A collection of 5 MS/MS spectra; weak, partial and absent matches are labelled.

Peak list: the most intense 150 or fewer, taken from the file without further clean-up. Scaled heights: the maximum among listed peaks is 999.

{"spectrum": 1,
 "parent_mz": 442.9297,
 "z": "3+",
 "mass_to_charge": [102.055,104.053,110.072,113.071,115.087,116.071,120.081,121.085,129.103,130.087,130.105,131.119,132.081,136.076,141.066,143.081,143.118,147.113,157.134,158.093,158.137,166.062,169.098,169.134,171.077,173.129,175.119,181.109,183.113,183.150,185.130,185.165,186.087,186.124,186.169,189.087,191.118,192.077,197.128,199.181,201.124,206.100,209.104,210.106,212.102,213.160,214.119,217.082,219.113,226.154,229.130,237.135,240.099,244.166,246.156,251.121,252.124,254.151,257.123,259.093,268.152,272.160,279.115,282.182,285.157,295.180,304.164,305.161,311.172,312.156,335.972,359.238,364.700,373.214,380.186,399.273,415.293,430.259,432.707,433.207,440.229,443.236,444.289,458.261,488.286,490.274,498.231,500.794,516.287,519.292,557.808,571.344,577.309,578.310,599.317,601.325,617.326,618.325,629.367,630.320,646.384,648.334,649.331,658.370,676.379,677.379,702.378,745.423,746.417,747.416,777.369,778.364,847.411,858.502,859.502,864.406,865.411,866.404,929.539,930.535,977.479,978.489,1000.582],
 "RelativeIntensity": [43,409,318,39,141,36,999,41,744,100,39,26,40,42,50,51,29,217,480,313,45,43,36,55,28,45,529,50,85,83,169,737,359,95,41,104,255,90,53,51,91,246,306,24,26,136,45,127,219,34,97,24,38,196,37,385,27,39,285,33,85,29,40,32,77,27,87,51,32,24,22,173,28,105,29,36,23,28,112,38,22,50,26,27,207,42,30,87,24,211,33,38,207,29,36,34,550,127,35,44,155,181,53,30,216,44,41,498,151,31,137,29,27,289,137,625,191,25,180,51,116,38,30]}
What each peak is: 175.119 is y1 +R, 246.156 is y2 +A, 359.238 is y3 +I, 488.286 is y4 +E, 617.326 is y5 +E, 745.423 is y6 +K, 373.214 is y6²⁺, 858.502 is y7 +L, 929.539 is y8 +A, 1000.582 is y9 +A, 500.794 is y9²⁺, 557.808 is y10²⁺ +N, 213.160 is b2 +LV, 158.093 is y1-NH3, 229.130 is y2-NH3, 599.317 is y5-H2O, 364.700 is y6-NH3²⁺, 185.165 is a2, 257.123 is internal-NAA, 285.157 is internal-VNA, 102.055 is E immonium, 186.169 is a2 13C, 618.325 is y5 13C, 859.502 is y7 13C, 930.535 is y8 13C
Likeliest peptide: LVNAALKEEIAR [99%]

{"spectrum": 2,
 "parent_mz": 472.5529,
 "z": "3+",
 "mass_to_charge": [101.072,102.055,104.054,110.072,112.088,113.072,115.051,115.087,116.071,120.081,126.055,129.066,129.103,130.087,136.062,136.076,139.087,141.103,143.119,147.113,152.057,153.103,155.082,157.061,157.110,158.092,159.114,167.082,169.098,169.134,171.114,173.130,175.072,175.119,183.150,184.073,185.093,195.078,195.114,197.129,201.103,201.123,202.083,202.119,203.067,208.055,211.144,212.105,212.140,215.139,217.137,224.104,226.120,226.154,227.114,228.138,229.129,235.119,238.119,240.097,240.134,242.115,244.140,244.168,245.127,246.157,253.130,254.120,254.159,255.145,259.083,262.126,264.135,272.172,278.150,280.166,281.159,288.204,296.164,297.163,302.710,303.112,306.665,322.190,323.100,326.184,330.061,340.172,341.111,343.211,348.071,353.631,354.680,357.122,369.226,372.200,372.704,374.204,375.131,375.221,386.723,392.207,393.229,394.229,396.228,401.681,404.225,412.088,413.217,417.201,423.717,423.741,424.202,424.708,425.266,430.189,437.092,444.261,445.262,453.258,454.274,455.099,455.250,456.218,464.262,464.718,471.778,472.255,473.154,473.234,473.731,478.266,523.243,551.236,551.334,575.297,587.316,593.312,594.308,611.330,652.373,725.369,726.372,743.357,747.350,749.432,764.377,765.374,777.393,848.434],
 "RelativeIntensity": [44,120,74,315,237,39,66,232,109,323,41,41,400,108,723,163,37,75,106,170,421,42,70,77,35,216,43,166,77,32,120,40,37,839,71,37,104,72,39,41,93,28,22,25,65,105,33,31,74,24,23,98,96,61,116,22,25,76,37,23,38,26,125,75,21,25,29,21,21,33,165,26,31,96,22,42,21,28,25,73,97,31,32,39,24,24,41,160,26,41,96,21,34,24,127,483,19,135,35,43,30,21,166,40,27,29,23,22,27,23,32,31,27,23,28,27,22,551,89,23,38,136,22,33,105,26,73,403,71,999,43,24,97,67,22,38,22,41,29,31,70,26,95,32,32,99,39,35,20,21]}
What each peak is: 175.119 is y1 +R, 322.190 is y2 +F, 393.229 is y3 +A, 464.262 is y4 +A, 593.312 is y5 +E, 297.163 is y5²⁺, 764.377 is y7 +GN, 551.236 is b4, 157.110 is y1-H2O, 158.092 is y1-NH3, 575.297 is y5-H2O, 747.350 is y7-NH3, 424.202 is y8-H2O²⁺, 340.172 is b3-H3PO4, 453.258 is b4-H3PO4, 611.330 is b6-H3PO4, 725.369 is b7-H3PO4, 523.243 is a4, 102.055 is E immonium, 112.088 is R-NH3 immonium, 120.081 is F immonium, 394.229 is y3 13C, 424.708 is y8-H2O²⁺ 13C, 765.374 is y7 13C
Likeliest peptide: RS(ph)NLTGNEAAFR [80%] or RSNLT(ph)GNEAAFR [20%]

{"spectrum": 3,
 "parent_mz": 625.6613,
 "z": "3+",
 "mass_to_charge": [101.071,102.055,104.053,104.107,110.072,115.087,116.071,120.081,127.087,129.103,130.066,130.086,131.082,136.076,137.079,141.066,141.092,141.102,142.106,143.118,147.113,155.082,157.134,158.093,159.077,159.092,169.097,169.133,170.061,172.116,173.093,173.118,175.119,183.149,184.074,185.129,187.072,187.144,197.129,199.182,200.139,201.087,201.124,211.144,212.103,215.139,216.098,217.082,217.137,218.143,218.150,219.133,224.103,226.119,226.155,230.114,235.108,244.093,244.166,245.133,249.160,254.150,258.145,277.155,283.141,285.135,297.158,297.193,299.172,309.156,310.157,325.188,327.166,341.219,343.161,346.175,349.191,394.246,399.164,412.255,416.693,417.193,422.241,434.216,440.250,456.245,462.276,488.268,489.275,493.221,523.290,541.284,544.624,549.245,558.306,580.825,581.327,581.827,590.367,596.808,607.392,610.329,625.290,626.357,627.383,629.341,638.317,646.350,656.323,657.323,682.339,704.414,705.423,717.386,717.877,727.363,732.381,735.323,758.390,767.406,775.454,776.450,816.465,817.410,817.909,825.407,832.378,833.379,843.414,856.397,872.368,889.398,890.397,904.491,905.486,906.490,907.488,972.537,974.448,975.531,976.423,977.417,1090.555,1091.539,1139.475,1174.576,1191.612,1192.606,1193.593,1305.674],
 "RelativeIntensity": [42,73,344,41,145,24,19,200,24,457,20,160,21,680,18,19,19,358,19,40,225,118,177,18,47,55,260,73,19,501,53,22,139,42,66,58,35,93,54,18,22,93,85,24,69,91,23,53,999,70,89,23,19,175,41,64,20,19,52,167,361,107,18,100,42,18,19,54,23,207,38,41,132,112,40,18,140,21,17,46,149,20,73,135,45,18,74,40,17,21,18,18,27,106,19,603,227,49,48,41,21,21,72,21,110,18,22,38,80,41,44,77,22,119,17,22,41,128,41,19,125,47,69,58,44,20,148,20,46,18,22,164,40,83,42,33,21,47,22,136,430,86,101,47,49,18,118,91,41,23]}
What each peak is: 147.113 is y1 +K, 218.150 is y2 +A, 349.191 is y3 +M, 462.276 is y4 +L, 590.367 is y5 +K, 704.414 is y6 +N, 775.454 is y7 +A, 904.491 is y8 +E, 975.531 is y9 +A, 488.268 is y9²⁺, 1090.555 is y10 +D, 1191.612 is y11 +T, 767.406 is y15²⁺, 245.133 is b2 +ML, 129.103 is y1-H2O, 130.086 is y1-NH3, 200.139 is y2-H2O, 201.124 is y2-NH3, 1174.576 is y11-NH3, 758.390 is y15-H2O²⁺, 217.137 is a2, 212.103 is internal-AGT-H2O, 226.119 is internal-PAG, 230.114 is internal-AGT, 327.166 is internal-PAGT, 440.250 is internal-PAGTI, 102.055 is E immonium, 104.053 is M immonium, 218.143 is a2 13C, 705.423 is y6 13C, 1192.606 is y11 13C
Likeliest peptide: MLPAGTITDAEANKLMAK [99%]

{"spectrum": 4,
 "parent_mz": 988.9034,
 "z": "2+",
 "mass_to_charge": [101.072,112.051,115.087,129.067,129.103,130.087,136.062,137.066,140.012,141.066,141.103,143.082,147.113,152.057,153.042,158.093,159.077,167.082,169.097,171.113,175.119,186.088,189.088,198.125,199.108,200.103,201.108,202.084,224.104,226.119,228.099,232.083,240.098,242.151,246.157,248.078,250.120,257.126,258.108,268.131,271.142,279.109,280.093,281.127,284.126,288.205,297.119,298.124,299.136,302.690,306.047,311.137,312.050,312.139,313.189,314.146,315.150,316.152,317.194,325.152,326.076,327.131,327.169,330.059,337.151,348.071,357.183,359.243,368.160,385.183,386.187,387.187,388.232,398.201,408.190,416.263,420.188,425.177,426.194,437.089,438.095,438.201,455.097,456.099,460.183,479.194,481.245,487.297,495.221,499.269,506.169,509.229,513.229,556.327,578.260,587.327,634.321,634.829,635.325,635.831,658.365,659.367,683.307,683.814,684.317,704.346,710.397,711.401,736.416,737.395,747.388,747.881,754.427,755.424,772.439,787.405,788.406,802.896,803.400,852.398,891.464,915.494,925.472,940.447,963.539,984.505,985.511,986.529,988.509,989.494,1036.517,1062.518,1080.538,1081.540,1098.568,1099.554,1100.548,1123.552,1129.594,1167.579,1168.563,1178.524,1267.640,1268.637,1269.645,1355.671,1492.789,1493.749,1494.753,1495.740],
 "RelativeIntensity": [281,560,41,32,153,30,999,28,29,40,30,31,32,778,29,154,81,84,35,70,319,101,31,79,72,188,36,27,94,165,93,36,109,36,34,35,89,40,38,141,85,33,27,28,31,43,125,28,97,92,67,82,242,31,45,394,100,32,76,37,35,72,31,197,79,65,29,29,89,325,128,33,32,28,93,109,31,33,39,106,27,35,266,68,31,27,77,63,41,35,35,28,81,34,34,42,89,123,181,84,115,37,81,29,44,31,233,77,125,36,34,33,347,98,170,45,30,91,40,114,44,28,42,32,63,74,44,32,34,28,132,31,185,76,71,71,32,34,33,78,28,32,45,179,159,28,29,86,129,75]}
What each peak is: 175.119 is y1 +R, 288.205 is y2 +I, 359.243 is y3 +A, 416.263 is y4 +G, 487.297 is y5 +A, 852.398 is y8 +PTS(ph), 1178.524 is y11 +PND, 159.077 is b2 +TG, 326.076 is b3 +S(ph), 158.093 is y1-NH3, 556.327 is y6-H3PO4, 754.427 is y8-H3PO4, 1080.538 is y11-H3PO4, 1167.579 is y12-H3PO4, 1268.637 is y13-H3PO4, 1355.671 is y14-H3PO4, 141.066 is b2-H2O, 228.099 is b3-H3PO4, 325.152 is b4-H3PO4, 506.169 is b5-H2O, 513.229 is b6-H3PO4, 755.424 is y8-H3PO4 13C, 1081.540 is y11-H3PO4 13C, 1269.645 is y13-H3PO4 13C
Likeliest peptide: TGS(ph)PTSTSPNDPTS(ph)AGAIR [60%] or TGS(ph)PTSTSPNDPT(ph)SAGAIR [15%] or TGS(ph)PTSTS(ph)PNDPTSAGAIR [15%]

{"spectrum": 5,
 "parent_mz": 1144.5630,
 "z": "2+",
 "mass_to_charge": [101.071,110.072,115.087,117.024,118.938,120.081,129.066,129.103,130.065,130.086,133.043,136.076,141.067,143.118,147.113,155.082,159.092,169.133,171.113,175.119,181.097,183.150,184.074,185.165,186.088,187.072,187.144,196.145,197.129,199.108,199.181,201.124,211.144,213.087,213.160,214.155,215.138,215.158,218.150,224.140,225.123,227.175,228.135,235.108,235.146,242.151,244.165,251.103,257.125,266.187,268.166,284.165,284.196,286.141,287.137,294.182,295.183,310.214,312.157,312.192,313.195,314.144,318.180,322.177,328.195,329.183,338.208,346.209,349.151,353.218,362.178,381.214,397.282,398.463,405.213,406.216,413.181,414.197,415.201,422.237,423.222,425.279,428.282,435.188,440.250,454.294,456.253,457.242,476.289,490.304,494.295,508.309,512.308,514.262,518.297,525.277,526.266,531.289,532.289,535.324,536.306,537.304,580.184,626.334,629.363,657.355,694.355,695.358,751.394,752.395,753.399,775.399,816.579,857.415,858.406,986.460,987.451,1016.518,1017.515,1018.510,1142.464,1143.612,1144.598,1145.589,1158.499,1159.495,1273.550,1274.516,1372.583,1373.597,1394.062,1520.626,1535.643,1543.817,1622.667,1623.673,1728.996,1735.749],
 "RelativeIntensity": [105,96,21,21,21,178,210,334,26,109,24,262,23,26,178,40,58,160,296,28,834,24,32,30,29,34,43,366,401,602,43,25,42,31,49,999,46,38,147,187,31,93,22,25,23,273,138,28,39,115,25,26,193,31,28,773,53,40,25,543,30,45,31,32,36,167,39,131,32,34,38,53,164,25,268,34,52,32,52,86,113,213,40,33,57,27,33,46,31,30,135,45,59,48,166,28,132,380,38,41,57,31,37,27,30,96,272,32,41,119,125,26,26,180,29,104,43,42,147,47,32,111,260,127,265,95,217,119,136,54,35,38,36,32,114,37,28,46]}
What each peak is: 147.113 is y1 +K, 218.150 is y2 +A, 346.209 is y3 +Q, 531.289 is y5 +GQ, 694.355 is y6 +Y, 857.415 is y7 +Y, 986.460 is y8 +E, 1158.499 is y10 +GD, 1273.550 is y11 +D, 1372.583 is y12 +V, 1535.643 is y13 +Y, 1622.667 is y14 +S, 1735.749 is y15 +L, 242.151 is b2 +QI, 440.250 is b4 +PT, 129.103 is y1-H2O, 130.086 is y1-NH3, 201.124 is y2-NH3, 329.183 is y3-NH3, 456.253 is y4-H2O, 457.242 is y4-NH3, 514.262 is y5-NH3, 224.140 is b2-H2O, 225.123 is b2-NH3, 322.177 is b3-NH3, 422.237 is b4-H2O, 423.222 is b4-NH3, 535.324 is b5-H2O, 536.306 is b5-NH3, 101.071 is a1, 214.155 is a2, 294.182 is internal-IPT-H2O, 312.192 is internal-IPT, 314.144 is internal-GQQ, 349.151 is internal-YGQ, 425.279 is internal-IPTI, 435.188 is internal-YVDG, 512.308 is internal-PTILS, 136.076 is Y immonium, 215.158 is a2 13C, 295.183 is internal-IPT-H2O 13C, 313.195 is internal-IPT 13C, 532.289 is y5 13C, 695.358 is y6 13C, 1159.495 is y10 13C, 1373.597 is y12 13C, 1623.673 is y14 13C
Likeliest peptide: QIPTILSYVDGDEYYGQQAK [99%]

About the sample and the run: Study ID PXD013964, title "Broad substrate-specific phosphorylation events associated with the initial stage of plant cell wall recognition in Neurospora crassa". Source organism: Neurospora crassa. Proteolysis was carried out with trypsin. Data were collected on Q Exactive.